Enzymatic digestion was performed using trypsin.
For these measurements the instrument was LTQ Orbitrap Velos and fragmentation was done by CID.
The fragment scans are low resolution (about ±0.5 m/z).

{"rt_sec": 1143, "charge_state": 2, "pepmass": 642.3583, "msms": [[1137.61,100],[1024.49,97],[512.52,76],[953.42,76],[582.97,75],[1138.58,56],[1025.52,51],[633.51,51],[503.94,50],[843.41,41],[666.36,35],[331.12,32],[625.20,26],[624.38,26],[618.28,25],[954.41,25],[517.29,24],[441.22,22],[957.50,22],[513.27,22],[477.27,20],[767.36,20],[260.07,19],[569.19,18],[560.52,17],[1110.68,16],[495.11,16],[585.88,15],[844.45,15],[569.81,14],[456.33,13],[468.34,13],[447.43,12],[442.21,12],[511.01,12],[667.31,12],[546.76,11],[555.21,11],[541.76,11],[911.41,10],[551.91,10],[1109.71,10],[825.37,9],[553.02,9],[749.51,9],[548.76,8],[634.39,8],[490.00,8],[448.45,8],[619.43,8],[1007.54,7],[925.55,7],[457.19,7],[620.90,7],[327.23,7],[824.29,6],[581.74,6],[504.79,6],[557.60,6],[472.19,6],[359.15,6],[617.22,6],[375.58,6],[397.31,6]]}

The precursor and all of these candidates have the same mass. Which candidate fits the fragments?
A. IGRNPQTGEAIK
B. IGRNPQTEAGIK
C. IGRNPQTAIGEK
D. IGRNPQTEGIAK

IGRNPQTGEAIK, option A.

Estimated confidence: confident, 99%
Labelled peaks: 260.07 y2, 327.23 b3, 331.12 y3, 441.22 b4, 477.27 b9++, 517.29 y5, 585.88 y11++, 618.28 y6, 619.43 y6 M+1, 633.51 precursor-H2O++, 666.36 b6, 667.31 b6 M+1, 767.36 b7, 824.29 b8, 825.37 y8-H2O, 843.41 y8, 844.45 y8 M+1, 953.42 b9, 954.41 b9 M+1, 957.50 y9, 1007.54 b10-NH3, 1024.49 b10, 1025.52 b10 M+1, 1137.61 b11, 1138.58 b11 M+1